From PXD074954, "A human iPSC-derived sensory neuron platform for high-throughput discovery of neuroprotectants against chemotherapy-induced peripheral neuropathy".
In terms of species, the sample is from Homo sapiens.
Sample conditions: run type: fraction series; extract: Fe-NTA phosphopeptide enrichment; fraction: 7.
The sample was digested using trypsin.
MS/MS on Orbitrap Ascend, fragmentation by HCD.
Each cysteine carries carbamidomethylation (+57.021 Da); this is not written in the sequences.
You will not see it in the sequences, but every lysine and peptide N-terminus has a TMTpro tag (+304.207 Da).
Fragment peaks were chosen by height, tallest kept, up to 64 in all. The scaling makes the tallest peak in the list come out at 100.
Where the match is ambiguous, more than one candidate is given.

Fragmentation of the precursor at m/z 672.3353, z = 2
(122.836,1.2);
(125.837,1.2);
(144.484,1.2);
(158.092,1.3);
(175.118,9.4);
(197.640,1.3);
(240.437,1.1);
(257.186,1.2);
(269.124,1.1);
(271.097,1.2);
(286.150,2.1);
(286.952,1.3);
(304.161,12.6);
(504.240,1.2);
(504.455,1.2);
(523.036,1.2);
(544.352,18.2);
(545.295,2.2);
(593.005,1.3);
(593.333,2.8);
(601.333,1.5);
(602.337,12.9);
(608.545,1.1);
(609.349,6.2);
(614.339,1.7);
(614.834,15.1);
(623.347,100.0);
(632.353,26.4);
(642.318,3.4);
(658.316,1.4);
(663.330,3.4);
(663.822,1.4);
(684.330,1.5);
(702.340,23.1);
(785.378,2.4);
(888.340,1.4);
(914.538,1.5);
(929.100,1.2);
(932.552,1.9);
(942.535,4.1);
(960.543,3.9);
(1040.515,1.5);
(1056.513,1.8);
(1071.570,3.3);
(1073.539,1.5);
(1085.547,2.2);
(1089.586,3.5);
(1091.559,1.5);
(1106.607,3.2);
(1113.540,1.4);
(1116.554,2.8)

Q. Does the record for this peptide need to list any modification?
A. Yes. The peptide carries the following: phosphorylation on T2.

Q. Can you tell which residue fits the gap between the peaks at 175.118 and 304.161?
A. With a residue mass of 129.043, glutamate (E) matches the gap of 129.043.

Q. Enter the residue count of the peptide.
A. Peptide length = 8 residues.

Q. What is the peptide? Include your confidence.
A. RT[+79.9663]PTAEER
Match confidence: high
Lower-ranked matches: none in contention

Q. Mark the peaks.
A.
158.092  y1-NH3
175.118  y1
286.150  y2-H2O
304.161  y2
504.240  y4
544.352  b2-H3PO4
614.339  a2
623.347  precursor-H3PO4++
663.330  precursor-H2O++
663.822  precursor-NH3++
684.330  y6-H2O
702.340  y6
785.378  y7-H3PO4
942.535  b6-H3PO4
1040.515  b6
1071.570  b7-H3PO4

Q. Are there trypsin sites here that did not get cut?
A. 1, after R1.

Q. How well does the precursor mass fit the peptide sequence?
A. By calculation the m/z is 672.3356, which means an error of -0.5 ppm.

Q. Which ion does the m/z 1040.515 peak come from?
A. m/z 1040.515 is labelled b6, which refers to the first 6 residues (RTPTAE), charge 1+.